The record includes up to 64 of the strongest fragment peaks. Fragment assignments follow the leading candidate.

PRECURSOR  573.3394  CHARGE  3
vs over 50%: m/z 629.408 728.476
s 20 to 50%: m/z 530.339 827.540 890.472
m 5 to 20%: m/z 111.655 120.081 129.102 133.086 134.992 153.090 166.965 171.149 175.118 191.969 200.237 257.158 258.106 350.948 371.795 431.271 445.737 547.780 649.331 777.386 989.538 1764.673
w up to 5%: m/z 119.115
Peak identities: {"175.12": "y(1)", "431.27": "y(3)", "530.34": "y(4)", "629.41": "y(5)", "728.48": "y(6)", "827.54": "y(7)", "649.33": "b(6)", "890.47": "b(8)", "445.74": "b(8) 2+", "989.54": "b(9)", "257.16": "y(4)-NH3 2+"}
Leading candidate: LPDHVSIQVVVVQKR as its M+1 isotope, fairly high
Modifications: none | Calculated monoisotopic mass: 1716.0046 Da | Protein: Alpha-parvin (PARVA, Q9NVD7) | Residues: 207-221 | Species: Homo sapiens | Observed mass: 1716.996 Da (M+1 peak)

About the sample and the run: The specimen is from Homo sapiens. Proteins were subjected to digestion with trypsin. Precursors were fragmented using HCD.